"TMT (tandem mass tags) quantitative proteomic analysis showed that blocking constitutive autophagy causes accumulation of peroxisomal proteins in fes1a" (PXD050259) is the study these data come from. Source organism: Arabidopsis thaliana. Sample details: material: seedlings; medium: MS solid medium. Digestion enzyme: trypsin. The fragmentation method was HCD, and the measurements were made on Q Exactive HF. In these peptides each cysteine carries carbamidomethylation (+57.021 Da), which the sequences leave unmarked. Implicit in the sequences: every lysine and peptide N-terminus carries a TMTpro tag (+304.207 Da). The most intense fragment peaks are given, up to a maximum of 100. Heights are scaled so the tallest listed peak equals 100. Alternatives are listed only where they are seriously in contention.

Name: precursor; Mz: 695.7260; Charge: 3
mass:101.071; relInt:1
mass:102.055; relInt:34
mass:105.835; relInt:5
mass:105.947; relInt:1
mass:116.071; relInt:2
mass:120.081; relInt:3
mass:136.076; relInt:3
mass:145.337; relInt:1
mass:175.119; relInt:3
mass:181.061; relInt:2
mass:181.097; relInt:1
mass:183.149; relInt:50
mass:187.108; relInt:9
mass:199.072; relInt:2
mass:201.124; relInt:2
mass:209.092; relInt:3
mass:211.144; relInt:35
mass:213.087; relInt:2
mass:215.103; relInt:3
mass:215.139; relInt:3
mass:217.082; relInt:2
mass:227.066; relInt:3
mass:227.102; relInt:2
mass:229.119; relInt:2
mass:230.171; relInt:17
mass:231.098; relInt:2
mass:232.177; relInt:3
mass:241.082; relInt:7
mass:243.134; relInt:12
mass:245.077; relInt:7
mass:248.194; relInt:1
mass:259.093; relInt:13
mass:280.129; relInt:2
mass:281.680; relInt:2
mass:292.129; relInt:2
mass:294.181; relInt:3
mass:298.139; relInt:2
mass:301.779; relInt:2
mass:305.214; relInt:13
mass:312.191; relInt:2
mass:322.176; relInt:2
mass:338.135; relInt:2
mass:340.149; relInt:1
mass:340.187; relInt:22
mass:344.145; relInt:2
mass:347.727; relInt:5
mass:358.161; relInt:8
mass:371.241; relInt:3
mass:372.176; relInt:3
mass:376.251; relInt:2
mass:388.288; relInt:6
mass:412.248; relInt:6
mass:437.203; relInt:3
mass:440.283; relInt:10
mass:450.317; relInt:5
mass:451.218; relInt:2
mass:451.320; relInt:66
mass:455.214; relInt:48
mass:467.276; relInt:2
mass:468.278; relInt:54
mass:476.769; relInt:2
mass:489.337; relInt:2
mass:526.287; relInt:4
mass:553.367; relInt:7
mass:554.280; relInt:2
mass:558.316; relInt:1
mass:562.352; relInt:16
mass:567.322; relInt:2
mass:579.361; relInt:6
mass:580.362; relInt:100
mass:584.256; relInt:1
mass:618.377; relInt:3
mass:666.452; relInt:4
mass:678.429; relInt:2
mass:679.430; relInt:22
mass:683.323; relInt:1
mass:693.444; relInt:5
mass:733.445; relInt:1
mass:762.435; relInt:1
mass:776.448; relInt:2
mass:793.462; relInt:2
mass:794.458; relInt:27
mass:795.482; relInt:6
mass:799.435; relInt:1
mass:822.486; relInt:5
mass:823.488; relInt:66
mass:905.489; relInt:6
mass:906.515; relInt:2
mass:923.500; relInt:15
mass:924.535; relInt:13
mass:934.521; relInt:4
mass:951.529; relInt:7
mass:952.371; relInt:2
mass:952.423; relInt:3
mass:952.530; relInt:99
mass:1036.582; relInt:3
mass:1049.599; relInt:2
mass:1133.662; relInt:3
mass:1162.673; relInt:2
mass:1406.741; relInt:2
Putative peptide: YIIEEPLEDVEK - 99%
Modified residues: only the fixed ones; Molecular formula: C83[13C]14H155N15[15N]4O30; Intensity explained: 84%; Order not shown by the fragments: I2-E4
Peaks accounted for: 451.32 [y1] | 580.36 [y2] | 679.43 [y3] | 794.46 [y4] | 923.50 [y5] | 1036.58 [y6] | 567.32 [y7^2] | 468.28 [b1] | 823.49 [b4] | 952.53 [b5] | 1162.67 [b7] | 1406.74 [b9] | 562.35 [y2-18] | 281.68 [y2-18^2] | 776.45 [y4-18] | 905.49 [y5-18] | 558.32 [y7-18^2] | 934.52 [b5-18] | 440.28 [a1] | 553.37 [a2] | 666.45 [a3] | 924.54 [a5] | 183.15 [internal PL-28] | 187.11 [internal DV-28] | 201.12 [internal VE-28] | 209.09 [internal EP-18] | 211.14 [internal PL] | 215.10 [internal DV] | 215.14 [internal IE-28] | 217.08 [internal ED-28] | 227.07 [internal ED-18] | 227.10 [internal EP] | 229.12 [internal VE] | 231.10 [internal EE-28] | 241.08 [internal EE-18] | 243.13 [internal IE] | 245.08 [internal ED] | 259.09 [internal EE] | 322.18 [internal EPL-18] | 340.15 [internal LED-18] | 340.19 [internal EPL] | 344.15 [internal EDV] | 358.16 [internal LED] | 372.18 [internal IEE] | 455.21 [internal PLED] | 554.28 [internal PLEDV] | 683.32 [internal PLEDVE] | 102.06 [Imm-E] | 136.08 [Imm-Y] | 305.21 [intact tag]